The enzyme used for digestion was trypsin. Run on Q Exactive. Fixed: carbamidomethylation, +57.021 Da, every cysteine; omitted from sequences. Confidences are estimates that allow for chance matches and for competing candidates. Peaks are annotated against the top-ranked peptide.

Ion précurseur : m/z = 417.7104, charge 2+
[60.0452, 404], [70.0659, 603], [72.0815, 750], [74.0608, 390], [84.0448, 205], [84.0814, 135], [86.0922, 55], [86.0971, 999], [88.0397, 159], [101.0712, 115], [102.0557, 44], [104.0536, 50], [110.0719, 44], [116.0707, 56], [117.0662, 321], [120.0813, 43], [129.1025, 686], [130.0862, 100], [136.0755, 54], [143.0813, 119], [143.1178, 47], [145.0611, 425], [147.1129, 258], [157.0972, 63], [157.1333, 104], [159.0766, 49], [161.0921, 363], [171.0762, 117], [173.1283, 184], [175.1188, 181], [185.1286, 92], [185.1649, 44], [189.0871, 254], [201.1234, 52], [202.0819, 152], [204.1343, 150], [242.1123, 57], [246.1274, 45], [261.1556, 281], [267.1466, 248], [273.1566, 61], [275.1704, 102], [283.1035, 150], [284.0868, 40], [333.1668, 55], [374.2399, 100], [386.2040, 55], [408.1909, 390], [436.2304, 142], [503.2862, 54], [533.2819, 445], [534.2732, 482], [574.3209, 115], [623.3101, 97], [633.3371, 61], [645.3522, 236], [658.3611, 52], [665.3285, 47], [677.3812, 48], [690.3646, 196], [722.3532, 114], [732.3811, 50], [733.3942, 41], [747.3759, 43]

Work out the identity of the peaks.
86.0971 [L/I immonium], 72.0815 [V immonium], 129.1025 [y1-H2O], 534.2732 [y5], 145.0611 [b2], 60.0452 [a1], 117.0662 [a2], 261.1556 [y3], 147.1129 [y1], 690.3646 [y7], 202.0819 [b3], 204.1343 [y2], 84.0814 [K-NH3 immonium], 130.0862 [y1-NH3], 374.2399 [y4], 157.0972 [int GV], 633.3371 [y6], 747.3759 [y8]

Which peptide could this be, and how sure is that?
SGGVCIGGK [99%]